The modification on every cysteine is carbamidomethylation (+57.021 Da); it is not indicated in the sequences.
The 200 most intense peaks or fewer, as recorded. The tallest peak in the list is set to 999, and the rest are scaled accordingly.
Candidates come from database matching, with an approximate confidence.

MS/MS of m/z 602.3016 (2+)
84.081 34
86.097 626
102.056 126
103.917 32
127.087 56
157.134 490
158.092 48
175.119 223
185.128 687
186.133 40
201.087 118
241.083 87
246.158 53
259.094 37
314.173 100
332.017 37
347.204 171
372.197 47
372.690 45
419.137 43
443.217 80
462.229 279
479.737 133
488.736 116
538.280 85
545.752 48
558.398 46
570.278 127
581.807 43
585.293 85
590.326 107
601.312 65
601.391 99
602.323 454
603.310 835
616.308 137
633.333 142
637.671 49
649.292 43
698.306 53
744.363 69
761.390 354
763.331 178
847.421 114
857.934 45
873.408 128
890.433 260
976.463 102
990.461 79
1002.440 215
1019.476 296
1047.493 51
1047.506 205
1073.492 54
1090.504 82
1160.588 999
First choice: LAEEQK[Carbamyl]DTAR
Est. probability: 0.90
Modifications: carbamylation on K6 | Elemental formula: C48H82N16O20 | Error: -0.4 ppm | Intensity explained: 55% | Source protein: TPR repeat-containing protein PA4667 (PA4667, P42810) | Protein positions: 346-355 | Organism: Pseudomonas aeruginosa | Measured neutral mass: 1202.589 Da
Peak labels: 185.13 b2, 86.10 immonium L/I, 157.13 a2, 761.39 y6, 1019.48 y8, 462.23 y4, 890.43 y7, 175.12 y1, 1002.44 y8-NH3, 347.20 y3, 633.33 y5, 616.31 y5-NH3, 479.74 b8++, 873.41 y7-NH3, 102.06 immonium E, 201.09 internal AE, 314.17 b3, 241.08 internal EE-H2O, 1090.50 y9, 443.22 b4, 744.36 y6-NH3, 1073.49 y9-NH3, 246.16 y2, 545.75 y9++, 158.09 y1-NH3, 372.20 y6-H2O++, 372.69 y6-NH3++, 186.13 b2 isotope, 259.09 internal EE

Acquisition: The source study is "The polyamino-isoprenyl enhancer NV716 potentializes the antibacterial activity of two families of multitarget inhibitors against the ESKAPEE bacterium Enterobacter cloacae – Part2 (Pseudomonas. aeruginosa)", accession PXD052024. In terms of species, the sample is from Pseudomonas aeruginosa BWHPSA046. Sample conditions: strain: PAO1; material: total cell lysate; extract: streptavidin enrichment of desthiobiotin-clicked proteins. Enzymatic digestion was performed using trypsin. Instrument | Q Exactive Plus. Processing: isotope clusters collapsed and converted to charge 1; other peaks left as measured.